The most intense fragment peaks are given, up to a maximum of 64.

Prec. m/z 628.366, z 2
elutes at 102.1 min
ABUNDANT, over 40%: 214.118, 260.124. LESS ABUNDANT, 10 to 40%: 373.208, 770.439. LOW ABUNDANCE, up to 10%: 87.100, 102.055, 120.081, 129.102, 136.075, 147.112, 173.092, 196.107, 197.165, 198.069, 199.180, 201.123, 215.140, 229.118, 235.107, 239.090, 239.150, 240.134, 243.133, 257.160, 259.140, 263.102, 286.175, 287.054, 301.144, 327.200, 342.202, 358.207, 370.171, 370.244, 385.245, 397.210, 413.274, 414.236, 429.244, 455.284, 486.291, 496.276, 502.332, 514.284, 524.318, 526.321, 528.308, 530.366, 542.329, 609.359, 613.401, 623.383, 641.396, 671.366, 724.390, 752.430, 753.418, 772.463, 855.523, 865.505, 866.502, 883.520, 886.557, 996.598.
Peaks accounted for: 147.112: y1+ | 373.208: y3+ | 486.291: y4+ | 770.439: b8+ | 883.520: b9+ | 129.102: y1-H2O+ | 752.430: b8-H2O+ | 753.418: b8-NH3+ | 865.505: b9-H2O+ | 866.502: b9-NH3+ | 199.180: a2+ | 855.523: a9+ | 286.175: internal ATL | 102.055: imm E
Match: ILGKEGATLEPK
Confidence: 0.55
Next best: ILGKEGATLPEK (0.30)

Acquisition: Organism of origin: Homo sapiens. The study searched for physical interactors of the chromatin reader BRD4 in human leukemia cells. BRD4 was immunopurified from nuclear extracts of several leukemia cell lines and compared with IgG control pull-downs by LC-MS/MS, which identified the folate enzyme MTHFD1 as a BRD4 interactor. Recorded for this sample: material: nuclear extract of leukemia cells; extract: BRD4 immunopurification, on-bead digest. Proteolytic enzyme: trypsin. Instrument = Q Exactive; fragmentation = HCD.